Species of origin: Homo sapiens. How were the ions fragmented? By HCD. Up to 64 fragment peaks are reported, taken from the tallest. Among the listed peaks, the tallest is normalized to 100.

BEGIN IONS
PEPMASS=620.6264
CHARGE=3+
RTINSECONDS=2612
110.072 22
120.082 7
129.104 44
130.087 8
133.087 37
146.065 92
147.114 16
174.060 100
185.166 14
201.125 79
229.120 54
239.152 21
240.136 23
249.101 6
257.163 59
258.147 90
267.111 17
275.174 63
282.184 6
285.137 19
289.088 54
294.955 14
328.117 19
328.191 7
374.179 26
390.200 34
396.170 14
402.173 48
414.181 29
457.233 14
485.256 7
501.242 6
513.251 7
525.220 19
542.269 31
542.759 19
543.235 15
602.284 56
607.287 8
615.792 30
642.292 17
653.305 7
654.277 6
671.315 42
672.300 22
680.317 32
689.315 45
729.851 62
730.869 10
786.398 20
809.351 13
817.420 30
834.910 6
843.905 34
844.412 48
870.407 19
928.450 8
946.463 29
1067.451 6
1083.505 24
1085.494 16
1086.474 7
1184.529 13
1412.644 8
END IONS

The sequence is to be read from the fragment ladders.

The neutral mass of the precursor (m/z 620.6264, 3+) is 1858.857 Da.

y series read C-terminus first; origin at water plus a proton (19.018):
y1 147.114: +128.096 = K
y2 275.174: +128.060 = Q
y3 390.200: +115.026 = D
y5 602.284: +212.084 = possibly D + P
y6 689.315: +87.031 = S
y8 946.463: +257.148 = possibly E + K, or R + T
y9 1083.505: +137.042 = H
Going from the last y ion to the whole peptide (MH+): 776.36 = a gap, not read here

The b series is read from the N-terminus and starts from a proton (1.007):
b1 174.060: +173.053 = M with the terminal +42.01
b2 289.088: +115.028 = D
b3 402.173: +113.085 = L/I
b4 501.242: +99.069 = V

b 501.242 plus y 1083.505 differs from the neutral mass plus two protons by 276.12 = possibly E + F

These singly charged ions give only part of the sequence: (ac)-MDLV[276.12]H[257.148]S[212.084]DQK. L is written for L/I.

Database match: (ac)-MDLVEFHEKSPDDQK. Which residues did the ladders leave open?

The gap of 276.12 is EF, calculated 276.111.
The gap of 257.148 is EK, calculated 257.138.
The gap of 212.084 is PD, calculated 212.080.
Calculated mass 1858.841 Da; observed 1858.857 Da.

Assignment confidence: high, 99%
Assigned peaks: 147.114 -> y1+ | 275.174 -> y2+ | 390.200 -> y3+ | 602.284 -> y5+ | 689.315 -> y6+ | 946.463 -> y8+ | 1083.505 -> y9+ | 615.792 -> y10++ | 680.317 -> y11++ | 729.851 -> y12++ | 786.398 -> y13++ | 843.905 -> y14++ | 174.060 -> b1+ | 289.088 -> b2+ | 402.173 -> b3+ | 501.242 -> b4+ | 129.104 -> y1-H2O+ | 130.087 -> y1-NH3+ | 257.163 -> y2-H2O+ | 258.147 -> y2-NH3+ | 928.450 -> y8-H2O+ | 607.287 -> y10-NH3++ | 671.315 -> y11-H2O++ | 834.910 -> y14-H2O++ | 146.065 -> a1+ | 374.179 -> a3+ | 201.125 -> internal DL-CO | 229.120 -> internal DL | 249.101 -> internal HE-H2O | 267.111 -> internal HE | 285.137 -> internal FH | 328.117 -> internal PDD | 328.191 -> internal DLV | 396.170 -> internal EFH-H2O | 414.181 -> internal EFH | 457.233 -> internal DLVE | 513.251 -> internal VEFH | 110.072 -> imm H | 120.082 -> imm F | 844.412 -> y14++ isotope